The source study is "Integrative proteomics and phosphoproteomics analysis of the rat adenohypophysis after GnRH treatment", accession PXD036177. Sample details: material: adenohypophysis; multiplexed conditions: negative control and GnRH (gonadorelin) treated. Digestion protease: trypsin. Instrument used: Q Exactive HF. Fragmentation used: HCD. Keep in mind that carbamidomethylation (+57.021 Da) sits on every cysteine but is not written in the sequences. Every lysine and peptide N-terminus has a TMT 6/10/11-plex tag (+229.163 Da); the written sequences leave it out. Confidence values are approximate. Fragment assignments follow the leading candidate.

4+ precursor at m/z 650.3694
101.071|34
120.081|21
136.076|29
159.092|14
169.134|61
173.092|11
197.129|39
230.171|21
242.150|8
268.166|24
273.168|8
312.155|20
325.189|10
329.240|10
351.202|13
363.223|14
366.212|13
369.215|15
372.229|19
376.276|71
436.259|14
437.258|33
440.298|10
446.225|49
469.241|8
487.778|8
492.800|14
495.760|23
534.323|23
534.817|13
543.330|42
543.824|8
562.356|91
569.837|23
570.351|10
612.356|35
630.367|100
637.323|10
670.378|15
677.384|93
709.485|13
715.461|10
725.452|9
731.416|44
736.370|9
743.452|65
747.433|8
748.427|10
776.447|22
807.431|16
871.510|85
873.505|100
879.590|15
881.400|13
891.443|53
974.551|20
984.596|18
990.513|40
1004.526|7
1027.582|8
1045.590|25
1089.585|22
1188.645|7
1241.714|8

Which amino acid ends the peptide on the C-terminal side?
Lysine (K).

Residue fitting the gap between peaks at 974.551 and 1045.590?
The residue matching the gap of 71.039 is alanine (A), residue mass 71.037.

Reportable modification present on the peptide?
No reportable modification.

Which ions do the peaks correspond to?
376.28: y1, 562.36: y2, 677.38: y3, 776.45: y4, 873.51: y5, 437.26: y5++, 974.55: y6, 487.78: y6++, 1045.59: y7, 1241.71: y9, 329.24: b1, 543.33: b3, 630.37: b4, 743.45: b5, 871.51: b6, 984.60: b7, 273.17: y2-NH3++, 1027.58: y7-H2O, 612.36: b4-H2O, 715.46: a5, 169.13: PV-CO internal, 173.09: TA internal, 197.13: PV internal, 242.15: LQ internal, 268.17: PVA internal, 312.16: PVD internal, 369.22: PVAT internal, 101.07: Imm-Q, 159.09: Imm-W, 230.17: tag ion

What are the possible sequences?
{"VVDSLQLTASNPVATPVDWK": "99%"}

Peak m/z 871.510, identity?
The ion b6 accounts for m/z 871.510: the first 6 residues (VVDSLQ), charge 1+.

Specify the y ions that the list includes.
y1, y2, y3, y4, y5, y6, y7 and y9.

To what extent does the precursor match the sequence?
m/z calculated: 650.3690. Resulting error: +0.6 ppm.